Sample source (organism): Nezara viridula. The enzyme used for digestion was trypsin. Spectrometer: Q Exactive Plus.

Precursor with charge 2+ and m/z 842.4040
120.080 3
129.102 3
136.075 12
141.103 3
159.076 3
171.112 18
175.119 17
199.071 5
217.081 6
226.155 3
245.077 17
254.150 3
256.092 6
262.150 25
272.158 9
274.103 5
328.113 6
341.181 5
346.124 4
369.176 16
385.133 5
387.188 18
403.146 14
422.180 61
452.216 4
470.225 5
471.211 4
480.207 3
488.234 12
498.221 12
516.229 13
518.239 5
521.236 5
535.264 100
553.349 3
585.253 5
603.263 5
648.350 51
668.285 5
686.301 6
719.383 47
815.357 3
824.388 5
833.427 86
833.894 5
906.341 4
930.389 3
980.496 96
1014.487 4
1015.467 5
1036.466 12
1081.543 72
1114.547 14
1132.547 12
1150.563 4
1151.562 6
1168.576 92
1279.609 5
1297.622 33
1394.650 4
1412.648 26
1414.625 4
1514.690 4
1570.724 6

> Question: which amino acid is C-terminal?
It is arginine (R).

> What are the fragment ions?
120.080 [imm(F)], 159.076 [internal-GT], 171.112 [b2+], 175.119 [y1+], 199.071 [internal-TD-H2O], 217.081 [internal-TD], 245.077 [internal-DE], 254.150 [b3-H2O+], 256.092 [internal-GTD-H2O], 262.150 [y2+], 272.158 [b3+], 274.103 [internal-GTD], 328.113 [internal-TDE-H2O], 346.124 [internal-TDE], 369.176 [b4-H2O+], 387.188 [b4+], 403.146 [internal-GTDE], 422.180 [y3+], 488.234 [a5+], 498.221 [b5-H2O+], 516.229 [b5+], 518.239 [y4-NH3+], 535.264 [y4+], 585.253 [b6-H2O+], 603.263 [b6+], 648.350 [y5+], 686.301 [b7-H2O+], 719.383 [y6+], 833.427 [y7+], 833.894 [parent-NH3++], 980.496 [y8+], 1036.466 [b10+], 1081.543 [y9+], 1150.563 [y10-H2O+], 1151.562 [y10-NH3+], 1168.576 [y10+], 1279.609 [y11-H2O+], 1297.622 [y11+], 1394.650 [y12-H2O+], 1412.648 [y12+], 1570.724 [y14+]

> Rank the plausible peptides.
LGTDESTFNAILC[+57.0215]SR [0.99]

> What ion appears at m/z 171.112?
Ion: b2+. m/z: 171.112. Corresponds to the first 2 residues (LG), charge 1+.